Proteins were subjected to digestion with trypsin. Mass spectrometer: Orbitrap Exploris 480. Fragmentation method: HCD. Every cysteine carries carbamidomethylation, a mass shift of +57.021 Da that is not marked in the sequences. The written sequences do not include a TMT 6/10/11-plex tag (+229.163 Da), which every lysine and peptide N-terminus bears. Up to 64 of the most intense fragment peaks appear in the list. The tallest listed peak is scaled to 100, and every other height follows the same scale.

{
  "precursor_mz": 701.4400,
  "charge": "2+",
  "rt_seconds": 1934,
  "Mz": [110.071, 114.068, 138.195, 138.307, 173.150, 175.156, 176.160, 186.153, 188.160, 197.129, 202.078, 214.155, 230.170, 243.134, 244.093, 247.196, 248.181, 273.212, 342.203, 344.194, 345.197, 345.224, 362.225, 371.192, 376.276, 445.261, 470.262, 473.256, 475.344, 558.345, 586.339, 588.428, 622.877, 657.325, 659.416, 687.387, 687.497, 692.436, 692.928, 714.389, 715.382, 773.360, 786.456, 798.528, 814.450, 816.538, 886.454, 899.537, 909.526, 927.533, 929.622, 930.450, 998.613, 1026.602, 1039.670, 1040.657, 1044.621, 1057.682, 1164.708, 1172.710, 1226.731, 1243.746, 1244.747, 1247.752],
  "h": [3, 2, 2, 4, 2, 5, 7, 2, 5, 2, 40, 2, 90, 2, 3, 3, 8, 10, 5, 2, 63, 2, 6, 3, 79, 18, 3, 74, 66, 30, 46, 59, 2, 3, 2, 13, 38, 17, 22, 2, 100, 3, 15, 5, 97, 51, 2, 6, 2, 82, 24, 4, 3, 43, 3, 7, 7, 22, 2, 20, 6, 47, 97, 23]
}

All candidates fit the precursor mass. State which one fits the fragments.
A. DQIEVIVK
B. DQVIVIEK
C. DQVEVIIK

A (DQIEVIVK).

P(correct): 0.99
What each peak is: {"b4": 715.382, "b5": 814.450, "whole tag": 230.170, "b6": 927.533, "y1": 376.276, "b2": 473.256, "y2": 475.344, "b1": 345.197, "y3": 588.428, "y5": 816.538, "b3": 586.339, "b7": 1026.602, "y4": 687.497, "a3": 558.345, "y6": 929.622, "prec-NH3++": 692.928, "y7": 1057.682, "a2": 445.261, "prec-H2O++": 692.436, "a5": 786.456, "a4": 687.387, "y7-NH3": 1040.657, "a6": 899.537, "y5-H2O": 798.528, "int(IEV)": 342.203, "y7-H2O": 1039.670, "int(QIE)": 371.192, "int(QIEV)": 470.262, "a7": 998.613, "int(IE)": 243.134, "b6-H2O": 909.526}